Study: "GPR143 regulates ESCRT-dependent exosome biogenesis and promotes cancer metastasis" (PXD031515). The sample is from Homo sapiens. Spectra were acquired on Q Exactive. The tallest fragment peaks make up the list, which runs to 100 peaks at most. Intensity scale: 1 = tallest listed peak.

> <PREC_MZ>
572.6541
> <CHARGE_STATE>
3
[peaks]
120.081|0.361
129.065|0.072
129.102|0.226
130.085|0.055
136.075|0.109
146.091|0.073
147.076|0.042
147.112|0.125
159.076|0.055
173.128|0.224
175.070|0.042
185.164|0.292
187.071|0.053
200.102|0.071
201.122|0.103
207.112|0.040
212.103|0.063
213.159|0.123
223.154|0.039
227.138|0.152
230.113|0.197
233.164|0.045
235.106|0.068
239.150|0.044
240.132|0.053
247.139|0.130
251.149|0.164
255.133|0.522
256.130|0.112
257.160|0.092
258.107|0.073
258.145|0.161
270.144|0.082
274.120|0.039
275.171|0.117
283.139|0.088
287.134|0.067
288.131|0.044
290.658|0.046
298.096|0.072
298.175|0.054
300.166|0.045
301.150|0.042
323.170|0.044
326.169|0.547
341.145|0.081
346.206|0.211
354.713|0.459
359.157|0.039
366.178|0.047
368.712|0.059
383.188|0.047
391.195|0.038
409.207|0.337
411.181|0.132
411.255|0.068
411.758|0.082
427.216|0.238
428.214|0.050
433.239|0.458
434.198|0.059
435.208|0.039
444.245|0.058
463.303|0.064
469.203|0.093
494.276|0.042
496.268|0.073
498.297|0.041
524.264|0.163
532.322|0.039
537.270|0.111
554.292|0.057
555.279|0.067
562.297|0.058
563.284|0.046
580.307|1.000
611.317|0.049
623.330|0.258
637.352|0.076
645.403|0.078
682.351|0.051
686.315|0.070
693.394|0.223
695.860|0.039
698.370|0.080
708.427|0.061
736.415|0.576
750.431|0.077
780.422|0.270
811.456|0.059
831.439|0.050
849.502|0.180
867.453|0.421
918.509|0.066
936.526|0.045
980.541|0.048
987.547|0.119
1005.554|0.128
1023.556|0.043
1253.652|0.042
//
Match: VILHC(+57.02)LLSSIFSAQK [0.99]
Chemical formula: C78H130N20O21S
Monoisotopic mass: 1714.9440 Da
Bonds covered: 13 of 14
Protein match: Protein DOP1A (DOP1A, Q5JWR5)
Measured neutral mass: 1714.940 Da
Residues whose order the peaks leave open: V1-I2
Peaks accounted for:
  120.081 imm(F)
  129.102 y1-H2O+
  130.085 y1-NH3+
  147.076 internal-SS-CO
  147.112 y1+
  159.076 internal-SA
  173.128 internal-LS-CO
  175.070 internal-SS
  185.164 a2+
  200.102 internal-AQ
  201.122 internal-LS
  207.112 internal-FS-CO
  213.159 b2+
  223.154 internal-LH-CO
  235.106 internal-FS
  251.149 internal-LH
  257.160 y2-H2O+
  258.145 y2-NH3+
  274.120 internal-C(+57.02)L
  275.171 y2+
  287.134 internal-SAQ
  290.658 y5++
  298.096 internal-HC(+57.02)
  346.206 y3+
  368.712 b6++
  411.181 internal-LHC(+57.02)
  433.239 y4+
  434.198 internal-FSAQ
  463.303 b4+
  524.264 internal-ILHC(+57.02)
  562.297 y5-H2O+
  563.284 y5-NH3+
  580.307 y5+
  623.330 b5+
  693.394 y6+
  695.860 y12++
  708.427 a6+
  736.415 b6+
  780.422 y7+
  849.502 b7+
  867.453 y8+
  918.509 b8-H2O+
  936.526 b8+
  980.541 y9+
  1005.554 b9-H2O+
  1023.556 b9+
  1253.652 y11+